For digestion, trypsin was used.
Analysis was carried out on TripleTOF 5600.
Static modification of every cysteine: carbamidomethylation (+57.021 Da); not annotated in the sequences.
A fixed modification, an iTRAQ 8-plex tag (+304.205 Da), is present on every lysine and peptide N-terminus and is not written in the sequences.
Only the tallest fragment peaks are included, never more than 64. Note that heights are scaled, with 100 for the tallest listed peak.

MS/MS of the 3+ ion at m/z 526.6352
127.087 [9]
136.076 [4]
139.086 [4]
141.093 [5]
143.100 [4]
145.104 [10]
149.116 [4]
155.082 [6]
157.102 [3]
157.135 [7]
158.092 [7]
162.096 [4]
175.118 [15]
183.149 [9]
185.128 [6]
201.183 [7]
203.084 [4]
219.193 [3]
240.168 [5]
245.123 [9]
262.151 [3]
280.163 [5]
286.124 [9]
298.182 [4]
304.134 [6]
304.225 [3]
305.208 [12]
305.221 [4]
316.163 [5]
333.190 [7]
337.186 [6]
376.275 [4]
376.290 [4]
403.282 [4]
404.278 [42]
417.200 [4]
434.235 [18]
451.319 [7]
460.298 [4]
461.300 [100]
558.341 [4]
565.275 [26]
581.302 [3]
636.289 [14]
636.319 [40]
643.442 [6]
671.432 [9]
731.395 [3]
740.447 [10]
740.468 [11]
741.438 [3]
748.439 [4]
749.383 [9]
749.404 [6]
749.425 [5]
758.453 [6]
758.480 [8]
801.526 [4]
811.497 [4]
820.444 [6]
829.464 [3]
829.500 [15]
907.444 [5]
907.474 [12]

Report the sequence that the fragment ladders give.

The precursor sits at m/z 526.6352 with charge 3+, so the neutral mass is 1576.884 Da.

From a start of water plus a proton (19.018), the y ions read from the C-terminal end:
y1 175.118: +156.100 = R
y2 262.151: +87.033 = S
y3 333.190: +71.039 = A
y4 434.235: +101.045 = T
y5 565.275: +131.040 = M
y6 636.319: +71.044 = A
y7 749.404: +113.085 = L/I
y8 820.444: +71.040 = A
y9 907.474: +87.030 = S
Delta (MH+ - last y): 670.42 = an unread stretch

Here is the b series, read from the N-terminus and starting from a proton (1.007):
b1 404.278: +403.271 = V with the terminal +304.21
b2 461.300: +57.022 = G
b4 671.432: +210.132 = possibly L/I + P
b5 758.480: +87.048 = S
b6 829.500: +71.020 = A

Partial sequence: VG(210.132 Da)SALAMTASR. Any L could be I.

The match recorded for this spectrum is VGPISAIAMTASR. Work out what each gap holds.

210.132 = PI (calculated 210.137)
Whole peptide: calculated 1576.891 Da, measured 1576.884.

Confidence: very strong
Fragment assignments: 127.09: internal-GP-CO; 155.08: internal-GP; 157.14: internal-AI-CO; 158.09: y1-NH3; 175.12: y1; 185.13: internal-AI; 203.08: internal-AM; 245.12: y2-NH3; 262.15: y2; 286.12: internal-AMT-H2O; 304.13: internal-AMT; 316.16: y3-NH3; 333.19: y3; 376.29: a1; 404.28: b1; 434.24: y4; 461.30: b2; 565.28: y5; 636.32: y6; 643.44: a4; 671.43: b4; 731.40: y7-H2O; 740.47: b5-H2O; 749.40: y7; 758.48: b5; 811.50: b6-H2O; 820.44: y8; 829.50: b6; 907.47: y9